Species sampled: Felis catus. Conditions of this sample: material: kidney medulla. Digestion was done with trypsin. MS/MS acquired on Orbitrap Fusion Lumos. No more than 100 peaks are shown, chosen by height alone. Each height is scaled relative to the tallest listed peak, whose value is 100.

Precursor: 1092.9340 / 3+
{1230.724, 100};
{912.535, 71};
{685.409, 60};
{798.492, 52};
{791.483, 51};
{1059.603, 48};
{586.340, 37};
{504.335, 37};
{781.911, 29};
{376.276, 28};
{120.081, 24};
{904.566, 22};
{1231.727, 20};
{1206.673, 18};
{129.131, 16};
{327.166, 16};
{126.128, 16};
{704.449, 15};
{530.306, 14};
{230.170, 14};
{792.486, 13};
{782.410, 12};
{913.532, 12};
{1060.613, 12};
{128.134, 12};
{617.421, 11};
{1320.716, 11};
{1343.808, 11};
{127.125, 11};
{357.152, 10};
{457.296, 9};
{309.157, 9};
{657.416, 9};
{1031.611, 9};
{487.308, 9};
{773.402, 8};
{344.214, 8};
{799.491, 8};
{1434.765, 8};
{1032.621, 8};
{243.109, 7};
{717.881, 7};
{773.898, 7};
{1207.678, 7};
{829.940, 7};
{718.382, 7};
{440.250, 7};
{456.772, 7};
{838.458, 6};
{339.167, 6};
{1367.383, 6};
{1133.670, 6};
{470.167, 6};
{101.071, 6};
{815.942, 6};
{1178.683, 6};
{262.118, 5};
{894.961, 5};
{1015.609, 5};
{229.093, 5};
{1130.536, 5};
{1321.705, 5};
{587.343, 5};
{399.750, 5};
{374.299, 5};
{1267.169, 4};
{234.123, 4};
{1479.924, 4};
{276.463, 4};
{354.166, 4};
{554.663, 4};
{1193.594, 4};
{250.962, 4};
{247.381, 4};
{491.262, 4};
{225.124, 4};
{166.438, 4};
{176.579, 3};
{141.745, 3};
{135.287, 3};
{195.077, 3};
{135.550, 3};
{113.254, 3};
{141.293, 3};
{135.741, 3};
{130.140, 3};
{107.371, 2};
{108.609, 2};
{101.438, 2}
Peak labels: y1 = 376.276; y2 = 504.335; y3 = 617.421; y4 = 704.449; y5 = 791.483; y6 = 904.566; y8 = 1133.670; y9 = 1230.724; y10 = 1343.808; b1 = 344.214; b2 = 457.296; b3 = 586.340; b4 = 685.409; b5 = 798.492; b6 = 912.535; b7 = 1059.603; b8 = 1206.673; b9 = 1320.716; b10 = 1434.765; y2-NH3 = 487.308; a4 = 657.416; a7 = 1031.611; a8 = 1178.683; int NN = 229.093; int NF-CO = 234.123; int NQ = 243.109; int NF = 262.118; int PTQ-H2O = 309.157; int PTQ = 327.166; int NNQ = 357.152; int LPTQ = 440.250; immonium Q = 101.071; immonium F = 120.081; whole tag = 230.170; reporter = 126.128; reporter = 127.125; reporter = 128.134; reporter = 129.131; reporter = 130.140; b3 isotope = 587.343; y5 isotope = 792.486; b5 isotope = 799.491; b6 isotope = 913.532; a7 isotope = 1032.621; b7 isotope = 1060.613; b8 isotope = 1207.678; y9 isotope = 1231.727
Proposed sequence: (+229.16)-NLEVLNFFNNQIEELPTQISSLQK(+229.16) - 0.99
Theoretical neutral mass: 3275.7807 Da | Matched intensity: 79% | Protein match: Disease resistance R13L4/SHOC-2-like LRR domain-containing protein (RSU1, A0ABI7YT75) | Position in protein: 64-87 | Organism: Felis catus | Precursor neutral mass: 3275.780 Da | Order taken from the database: Q11-E14, T17-Q18